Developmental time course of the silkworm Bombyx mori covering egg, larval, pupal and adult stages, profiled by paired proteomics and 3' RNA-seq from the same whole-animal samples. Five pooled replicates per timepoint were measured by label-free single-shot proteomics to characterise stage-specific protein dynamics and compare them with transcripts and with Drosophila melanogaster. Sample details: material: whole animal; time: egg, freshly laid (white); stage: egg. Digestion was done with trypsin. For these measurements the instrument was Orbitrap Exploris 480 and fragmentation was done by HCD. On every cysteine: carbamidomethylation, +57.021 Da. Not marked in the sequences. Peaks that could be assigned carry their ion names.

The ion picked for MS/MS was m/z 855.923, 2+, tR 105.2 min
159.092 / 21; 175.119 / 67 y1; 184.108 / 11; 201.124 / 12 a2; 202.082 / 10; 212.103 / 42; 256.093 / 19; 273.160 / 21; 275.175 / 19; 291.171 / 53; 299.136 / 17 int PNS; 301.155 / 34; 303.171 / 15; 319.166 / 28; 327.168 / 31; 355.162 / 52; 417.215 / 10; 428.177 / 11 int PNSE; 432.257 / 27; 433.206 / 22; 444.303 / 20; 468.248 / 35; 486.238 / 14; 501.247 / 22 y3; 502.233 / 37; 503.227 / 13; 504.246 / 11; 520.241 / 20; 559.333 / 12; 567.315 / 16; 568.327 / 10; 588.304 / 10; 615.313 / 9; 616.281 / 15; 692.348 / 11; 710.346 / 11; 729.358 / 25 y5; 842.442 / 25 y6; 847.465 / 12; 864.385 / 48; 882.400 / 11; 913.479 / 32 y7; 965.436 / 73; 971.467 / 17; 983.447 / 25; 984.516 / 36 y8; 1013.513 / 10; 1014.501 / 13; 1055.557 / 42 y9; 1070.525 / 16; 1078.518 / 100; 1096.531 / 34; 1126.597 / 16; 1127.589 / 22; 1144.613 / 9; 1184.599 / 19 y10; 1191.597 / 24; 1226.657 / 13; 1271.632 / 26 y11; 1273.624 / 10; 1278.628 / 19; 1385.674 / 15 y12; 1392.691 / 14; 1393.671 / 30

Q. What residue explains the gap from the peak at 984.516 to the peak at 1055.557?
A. Delta = 71.041; match: alanine (A) (residue mass 71.037).

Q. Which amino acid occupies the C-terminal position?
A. Arginine (R).

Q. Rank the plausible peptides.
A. LDPNSEAAAILDYYR, 99%

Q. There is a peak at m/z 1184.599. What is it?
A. It is y10 at m/z 1184.599: the last 10 residues (EAAAILDYYR), charge 1+.

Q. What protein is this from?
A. Inositol 1,4,5-trisphosphate receptor (A0A8R2M816), residues 717 to 731 (shared; other genes: 7).

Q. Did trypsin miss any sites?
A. Missed cleavages: none.

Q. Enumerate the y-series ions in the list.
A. y1, y3, y5, y6, y7, y8, y9, y10, y11 and y12.